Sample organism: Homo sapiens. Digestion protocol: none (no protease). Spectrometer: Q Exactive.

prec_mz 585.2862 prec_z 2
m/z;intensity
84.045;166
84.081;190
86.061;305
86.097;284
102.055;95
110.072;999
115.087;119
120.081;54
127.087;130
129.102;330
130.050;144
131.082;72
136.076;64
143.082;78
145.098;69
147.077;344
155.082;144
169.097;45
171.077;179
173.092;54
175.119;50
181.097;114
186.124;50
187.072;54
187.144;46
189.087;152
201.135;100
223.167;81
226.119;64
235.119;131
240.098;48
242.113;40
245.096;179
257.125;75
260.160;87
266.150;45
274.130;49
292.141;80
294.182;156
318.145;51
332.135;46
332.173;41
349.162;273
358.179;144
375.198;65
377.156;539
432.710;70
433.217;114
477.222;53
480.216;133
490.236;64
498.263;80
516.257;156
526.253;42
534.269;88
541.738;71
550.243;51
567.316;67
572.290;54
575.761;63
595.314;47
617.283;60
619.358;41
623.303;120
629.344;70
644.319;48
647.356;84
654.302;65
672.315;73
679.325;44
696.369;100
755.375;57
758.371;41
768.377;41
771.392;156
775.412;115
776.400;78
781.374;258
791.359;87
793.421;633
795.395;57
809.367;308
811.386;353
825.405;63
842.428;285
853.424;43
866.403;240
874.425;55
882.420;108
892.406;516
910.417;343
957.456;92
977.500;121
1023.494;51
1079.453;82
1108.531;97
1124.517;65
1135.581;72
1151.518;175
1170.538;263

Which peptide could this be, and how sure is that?
(pyro)-QQHPPTHTLQ (confident)

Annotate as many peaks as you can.
a1 84.045 | L/I immonium 86.097 | H immonium 110.072 | y1-NH3 130.050 | y1 147.077 | b2 240.098 | y2 260.160 | int(HPP) 332.173 | a3 349.162 | b3 377.156 | int(HPPT) 433.217 | y4 498.263 | int(PPTHT) 534.269 | a6 644.319 | int(PPTHTL) 647.356 | b6-H2O 654.302 | b6 672.315 | y6 696.369 | y7-H2O 775.412 | y7-NH3 776.400 | a7 781.374 | b7-H2O 791.359 | y7 793.421 | b7 809.367 | a8 882.420 | b8-H2O 892.406 | b8 910.417 | b9 1023.494